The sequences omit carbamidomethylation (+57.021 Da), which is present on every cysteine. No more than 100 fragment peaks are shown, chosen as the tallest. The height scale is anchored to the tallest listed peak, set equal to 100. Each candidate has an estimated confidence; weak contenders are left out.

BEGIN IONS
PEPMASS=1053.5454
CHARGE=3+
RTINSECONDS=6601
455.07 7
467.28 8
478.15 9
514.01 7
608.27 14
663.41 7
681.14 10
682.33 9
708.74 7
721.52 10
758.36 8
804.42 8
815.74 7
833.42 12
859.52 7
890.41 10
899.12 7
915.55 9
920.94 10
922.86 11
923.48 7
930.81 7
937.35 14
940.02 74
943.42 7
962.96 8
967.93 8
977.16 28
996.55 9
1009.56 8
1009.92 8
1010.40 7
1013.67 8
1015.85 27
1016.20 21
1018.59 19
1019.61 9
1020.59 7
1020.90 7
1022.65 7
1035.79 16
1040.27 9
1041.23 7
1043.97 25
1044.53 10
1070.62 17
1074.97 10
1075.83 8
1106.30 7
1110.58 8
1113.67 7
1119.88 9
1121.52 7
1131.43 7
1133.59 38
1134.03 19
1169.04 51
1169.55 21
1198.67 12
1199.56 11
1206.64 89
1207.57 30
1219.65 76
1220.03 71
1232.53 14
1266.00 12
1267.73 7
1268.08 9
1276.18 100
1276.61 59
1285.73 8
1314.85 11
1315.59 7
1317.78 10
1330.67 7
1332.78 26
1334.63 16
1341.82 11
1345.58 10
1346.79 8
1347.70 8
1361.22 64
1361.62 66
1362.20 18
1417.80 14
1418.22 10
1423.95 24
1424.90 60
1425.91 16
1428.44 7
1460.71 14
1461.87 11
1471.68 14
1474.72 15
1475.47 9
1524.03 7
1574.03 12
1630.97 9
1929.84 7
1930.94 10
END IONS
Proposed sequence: IPNLGIITAYNDMLSAHQPFETYPAIIR
Confidence in the match: fair, 65%
Lower-ranked matches: IPNIGIITAYNDMLSAHQPFETYPAIIR (speculative, 30%)
The sequence fits with Ile and with Leu.
Identified fragments under the best match: 467.28 (a5); 608.27 (b6); 721.52 (b7); 804.42 (b8-H2O); 815.74 (y14^2+); 833.42 (y7); 937.35 (y16^2+); 977.16 (b18^2+); 1016.20 (y27^3+); 1133.59 (y19^2+); 1169.04 (y20^2+); 1206.64 (y10); 1207.57 (y10 isotope); 1219.65 (y21^2+); 1276.18 (y22^2+); 1285.73 (b12); 1317.78 (y11-NH3); 1332.78 (y23^2+); 1334.63 (y11); 1361.62 (y24^2+); 1417.80 (y25^2+); 1471.68 (y12); 1474.72 (y26^2+)

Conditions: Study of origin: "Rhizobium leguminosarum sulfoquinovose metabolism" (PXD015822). The sample under study is from Rhizobium cf. leguminosarum. The sample: material: whole cell lysate; treatment: sulfoquinovose. Proteins were digested with trypsin. Precursors were fragmented using CID; instrument: LTQ Orbitrap Elite. Expect fragment mass errors of up to 0.5 m/z.